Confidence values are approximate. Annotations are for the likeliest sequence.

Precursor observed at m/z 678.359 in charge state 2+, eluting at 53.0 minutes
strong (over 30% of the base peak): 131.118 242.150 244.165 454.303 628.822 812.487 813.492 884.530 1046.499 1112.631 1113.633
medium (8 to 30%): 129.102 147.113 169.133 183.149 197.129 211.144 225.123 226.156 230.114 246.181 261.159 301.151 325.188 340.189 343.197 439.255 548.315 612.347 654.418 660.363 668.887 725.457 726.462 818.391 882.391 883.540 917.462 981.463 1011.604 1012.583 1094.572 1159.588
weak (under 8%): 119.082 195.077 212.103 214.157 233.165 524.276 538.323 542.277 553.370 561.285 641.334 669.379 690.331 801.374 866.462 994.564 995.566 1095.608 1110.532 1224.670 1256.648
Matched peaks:
129.10 y1-H2O
147.11 y1
169.13 a2
197.13 b2
246.18 y2
340.19 PLE internal
439.26 b4
538.32 b5
561.29 y5
628.82 y11(2+)
690.33 y6
818.39 y7
866.46 b8
917.46 y8
1046.50 y9
1110.53 b10
1159.59 y10
1256.65 y11
Peptide call: VPLEVQEADEVK
Confidence in the match: firm, 99%
Mods: none
Explained intensity: 24%
Backbone bonds with an ion: 10 of 11
Observed mass: 1354.703 Da
Order not fixed by the main ion series: D9-E10
Apparently also in the isolation window: LQTQASATVPIPK/2 at m/z 677.39, with b2 242.15, y2 244.17, b3 343.20, y4 454.30, y5 553.37, y6 654.42, y7 725.46, y8 812.49, y11 1112.63

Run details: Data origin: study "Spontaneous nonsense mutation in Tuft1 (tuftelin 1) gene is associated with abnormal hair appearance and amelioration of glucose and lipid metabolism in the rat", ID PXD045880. The analysed material came from Rattus norvegicus. The sample: strain: BXH6 recombinant inbred; material: liver; genotype: wild type. Protein cleavage by trypsin. Setup: Orbitrap Exploris 480, HCD.